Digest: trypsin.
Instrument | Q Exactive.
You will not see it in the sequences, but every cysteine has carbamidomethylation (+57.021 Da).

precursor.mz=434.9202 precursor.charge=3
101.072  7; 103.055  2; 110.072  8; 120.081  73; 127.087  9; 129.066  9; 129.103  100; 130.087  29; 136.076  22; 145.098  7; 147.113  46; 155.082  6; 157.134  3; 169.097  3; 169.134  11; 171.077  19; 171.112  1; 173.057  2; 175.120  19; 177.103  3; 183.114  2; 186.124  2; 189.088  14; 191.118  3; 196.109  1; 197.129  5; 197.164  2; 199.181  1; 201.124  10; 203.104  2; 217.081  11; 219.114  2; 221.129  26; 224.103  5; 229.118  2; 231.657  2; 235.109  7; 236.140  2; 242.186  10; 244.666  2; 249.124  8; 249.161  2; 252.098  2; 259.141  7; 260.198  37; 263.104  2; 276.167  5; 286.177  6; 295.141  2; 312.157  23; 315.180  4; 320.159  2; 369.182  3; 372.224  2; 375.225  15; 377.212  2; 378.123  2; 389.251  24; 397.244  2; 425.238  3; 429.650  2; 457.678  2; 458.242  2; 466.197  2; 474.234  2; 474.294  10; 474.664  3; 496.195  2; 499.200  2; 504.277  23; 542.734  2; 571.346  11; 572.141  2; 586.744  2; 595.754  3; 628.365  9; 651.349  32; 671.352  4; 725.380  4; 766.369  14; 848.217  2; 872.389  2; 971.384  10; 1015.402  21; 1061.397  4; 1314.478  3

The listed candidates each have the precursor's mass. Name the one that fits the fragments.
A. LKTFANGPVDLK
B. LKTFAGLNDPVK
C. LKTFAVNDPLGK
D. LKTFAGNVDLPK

Answer: A, LKTFANGPVDLK. The b and y ions that match come to 8 for A, 2 for B, 2 for C and 4 for D.

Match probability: 99%
Fragment ions: imm(F) = 120.08, y1-H2O = 129.10, y1-NH3 = 130.09, y1 = 147.11, b2 = 242.19, y2 = 260.20, y5^2 = 286.18, internal PVD = 312.16, internal TFA = 320.16, y3 = 375.23, internal PVDL = 425.24, y4 = 474.29, y5 = 571.35, y6 = 628.37, y7-NH3 = 725.38